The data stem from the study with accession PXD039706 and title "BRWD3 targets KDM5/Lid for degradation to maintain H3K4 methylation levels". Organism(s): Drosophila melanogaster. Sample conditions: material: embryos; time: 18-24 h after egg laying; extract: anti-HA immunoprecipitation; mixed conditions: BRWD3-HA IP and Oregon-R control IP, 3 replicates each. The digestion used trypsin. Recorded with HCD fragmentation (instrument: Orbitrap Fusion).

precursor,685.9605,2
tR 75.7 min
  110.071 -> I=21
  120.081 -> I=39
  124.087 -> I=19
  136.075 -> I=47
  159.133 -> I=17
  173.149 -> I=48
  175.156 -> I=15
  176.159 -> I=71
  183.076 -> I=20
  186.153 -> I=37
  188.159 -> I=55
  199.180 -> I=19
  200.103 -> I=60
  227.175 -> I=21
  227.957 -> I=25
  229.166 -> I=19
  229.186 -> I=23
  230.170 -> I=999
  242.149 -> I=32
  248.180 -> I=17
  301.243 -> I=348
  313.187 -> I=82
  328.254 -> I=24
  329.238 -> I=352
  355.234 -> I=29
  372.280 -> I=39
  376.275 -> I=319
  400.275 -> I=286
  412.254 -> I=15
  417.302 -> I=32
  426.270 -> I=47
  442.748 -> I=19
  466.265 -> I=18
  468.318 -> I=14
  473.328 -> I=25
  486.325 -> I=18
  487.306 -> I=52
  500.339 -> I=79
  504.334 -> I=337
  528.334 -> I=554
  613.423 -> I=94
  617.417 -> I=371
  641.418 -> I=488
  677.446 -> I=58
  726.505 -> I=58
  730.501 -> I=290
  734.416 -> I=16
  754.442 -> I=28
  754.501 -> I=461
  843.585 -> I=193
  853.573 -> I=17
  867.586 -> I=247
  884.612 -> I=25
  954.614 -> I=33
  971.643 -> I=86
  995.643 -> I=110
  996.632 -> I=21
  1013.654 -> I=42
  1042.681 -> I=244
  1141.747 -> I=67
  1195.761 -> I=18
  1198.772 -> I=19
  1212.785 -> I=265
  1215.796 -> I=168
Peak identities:
y(1) 376.275
y(2) 504.334
y(3) 617.417
y(4) 730.501
y(5) 843.585
y(6) 971.643
y(6)++ 486.325
y(7) 1042.681
b(1) 329.238
b(2) 400.275
b(3) 528.334
b(4) 641.418
b(5) 754.501
b(6) 867.586
b(7) 995.643
y(2)-NH3 487.306
y(6)-NH3 954.614
a(1) 301.243
a(2) 372.280
a(3) 500.339
a(4) 613.423
a(5) 726.505
precursor-NH3++ 677.446
internal LL-CO 199.180
internal AQ 200.103
internal LL 227.175
internal QL 242.149
internal AQL 313.187
internal QLL 355.234
internal AQLL 426.270
internal QLLL 468.318
cleaved tag 230.170
Shortlist: {"[+229.1629]-VAQLLLQK[+229.1629]": "very strong"}
Modifications: a TMT 6/10/11-plex tag on the N-terminus and a TMT 6/10/11-plex tag on K8; Mass error: +0.1 ppm; Share of listed intensity explained: 83%; From protein: Ankyrin 2, isoform U (Ank2, M9MRX4); Species: Drosophila melanogaster